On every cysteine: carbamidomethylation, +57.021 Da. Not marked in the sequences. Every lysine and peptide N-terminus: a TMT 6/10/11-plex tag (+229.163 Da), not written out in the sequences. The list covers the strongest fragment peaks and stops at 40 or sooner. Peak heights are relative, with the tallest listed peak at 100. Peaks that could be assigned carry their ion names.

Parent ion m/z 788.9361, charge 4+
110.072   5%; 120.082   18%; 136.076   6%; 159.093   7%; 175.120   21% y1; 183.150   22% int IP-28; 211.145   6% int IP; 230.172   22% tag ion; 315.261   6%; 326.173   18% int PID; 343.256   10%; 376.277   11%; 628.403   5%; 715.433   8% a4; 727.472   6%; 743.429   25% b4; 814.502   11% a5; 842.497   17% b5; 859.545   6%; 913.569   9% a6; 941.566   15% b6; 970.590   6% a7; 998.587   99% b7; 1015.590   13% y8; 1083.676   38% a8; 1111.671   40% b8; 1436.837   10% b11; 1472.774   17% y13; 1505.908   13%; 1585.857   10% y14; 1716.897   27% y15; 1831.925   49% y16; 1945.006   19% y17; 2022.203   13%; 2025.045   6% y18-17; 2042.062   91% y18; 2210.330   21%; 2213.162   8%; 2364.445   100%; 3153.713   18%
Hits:
1. RVEEVVGIPIDMISTGPDRDETILLR, 0.90
Modifications: only the fixed ones
Elemental formula: C134[13C]4H235N36[15N]O44S
Theoretical neutral mass: 3151.7114 Da
Mass error: +1.2 ppm
Intensity explained: 70%
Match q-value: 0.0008
Protein match: Adenylosuccinate synthetase (purA, A0AAE5ZFE8)
Organism: Cupriavidus necator
Precursor neutral mass: 3151.715 Da

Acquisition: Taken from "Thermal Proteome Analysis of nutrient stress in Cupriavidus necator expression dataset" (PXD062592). Species: Cupriavidus necator H16. Experimental condition: strain: H16; material: cells. The digestion used trypsin. The spectra were recorded on Q Exactive. Fragments with a clear isotope pattern were recalculated as singly charged ions.